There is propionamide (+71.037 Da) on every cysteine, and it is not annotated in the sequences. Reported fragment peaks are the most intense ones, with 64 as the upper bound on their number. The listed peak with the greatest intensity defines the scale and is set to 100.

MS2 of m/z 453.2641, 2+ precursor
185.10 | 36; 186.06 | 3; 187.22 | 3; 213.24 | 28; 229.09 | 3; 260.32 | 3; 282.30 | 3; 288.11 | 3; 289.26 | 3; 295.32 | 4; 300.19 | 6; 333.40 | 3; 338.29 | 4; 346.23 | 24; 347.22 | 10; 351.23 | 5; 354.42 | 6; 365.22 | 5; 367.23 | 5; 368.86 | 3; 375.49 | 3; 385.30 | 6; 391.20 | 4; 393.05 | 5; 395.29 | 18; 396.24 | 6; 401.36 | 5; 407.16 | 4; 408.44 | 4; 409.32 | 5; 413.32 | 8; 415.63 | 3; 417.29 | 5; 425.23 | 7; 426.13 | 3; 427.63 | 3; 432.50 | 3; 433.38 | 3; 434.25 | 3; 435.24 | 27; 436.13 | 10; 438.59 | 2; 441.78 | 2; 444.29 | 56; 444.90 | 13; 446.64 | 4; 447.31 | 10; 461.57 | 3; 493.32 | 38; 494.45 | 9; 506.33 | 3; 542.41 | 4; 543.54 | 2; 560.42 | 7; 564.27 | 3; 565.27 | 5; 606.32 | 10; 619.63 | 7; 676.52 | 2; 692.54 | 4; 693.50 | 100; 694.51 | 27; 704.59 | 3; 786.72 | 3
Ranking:
* LVSIFGNR, 0.99
Calculated mass: 904.5131 Da
Bond coverage: 4 of 7
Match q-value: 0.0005
Protein match: Peroxiredoxin-5, mitochondrial (PRDX5, P30044)
Position in protein: 169-176
Cleavage: one end was not made by the enzyme
Order not fixed by the main ion series: L1-V2, G6-R8
Peak identities:
- 693.50: y6
- 444.29: precursor-H2O^2+
- 493.32: y4
- 185.10: a2
- 213.24: b2
- 694.51: y6 isotope
- 346.23: y3
- 395.29: b4-H2O
- 606.32: y5
- 494.45: y4 isotope
- 413.32: b4
- 560.42: b5
- 300.19: b3
- 396.24: b4-H2O isotope
- 542.41: b5-H2O
- 282.30: b3-H2O

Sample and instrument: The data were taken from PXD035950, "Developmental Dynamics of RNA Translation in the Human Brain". This one is from Homo sapiens. Enzymatic digestion was performed using trypsin. The instrument in this experiment was LTQ Orbitrap Velos; ions were fragmented by CID. Fragments were measured at unit resolution, so match them within 0.5 m/z.